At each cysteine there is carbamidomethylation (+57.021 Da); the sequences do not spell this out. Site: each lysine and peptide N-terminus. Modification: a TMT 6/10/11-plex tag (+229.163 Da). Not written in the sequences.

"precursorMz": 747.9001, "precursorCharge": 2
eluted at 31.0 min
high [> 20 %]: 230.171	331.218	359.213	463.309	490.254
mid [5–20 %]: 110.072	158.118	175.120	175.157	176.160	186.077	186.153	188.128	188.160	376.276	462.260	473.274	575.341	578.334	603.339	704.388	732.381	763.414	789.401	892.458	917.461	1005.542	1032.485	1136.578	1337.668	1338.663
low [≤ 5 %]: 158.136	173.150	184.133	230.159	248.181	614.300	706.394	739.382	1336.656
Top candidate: EMLEGQDSK
How sure: secure
Runners-up: none found
Modifications: only the fixed ones
Elemental formula: C57[13C]8H109N13[15N]2O22S
Theoretical neutral mass: 1493.7801 Da
Cleavages seen: 8 of 8
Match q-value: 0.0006
Organism: Mus musculus
Observed mass: 1493.786 Da
Order not fixed by the main ion series: none
Ion assignments:
ion	m/z
cleaved tag	230.171
y2	463.309
b1	359.213
b2	490.254
a1	331.218
y1	376.276
b3	603.339
y5	763.414
b7	1032.485
b4	732.381
y3	578.334
a2	462.260
y6	892.458
a3	575.341
y7	1005.542
b5	789.401
b6	917.461
a4	704.388
y8	1136.578
y4	706.394
p-NH3++	739.382

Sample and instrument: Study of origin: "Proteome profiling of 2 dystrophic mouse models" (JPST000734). This sample is of Mus musculus origin. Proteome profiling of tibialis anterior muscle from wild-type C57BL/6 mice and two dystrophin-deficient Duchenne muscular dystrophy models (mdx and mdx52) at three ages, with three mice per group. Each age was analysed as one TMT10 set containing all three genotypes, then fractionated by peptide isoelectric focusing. Sample details: strain: C57BL/6 background; material: tibialis anterior muscle; health: mixed: healthy and Duchenne muscular dystrophy models; multiplexed genotypes: wild type, mdx, mdx52 (3 mice each); fraction: IEF fraction 24. The proteins were cleaved with trypsin. Instrument: Q Exactive; fragmentation: HCD.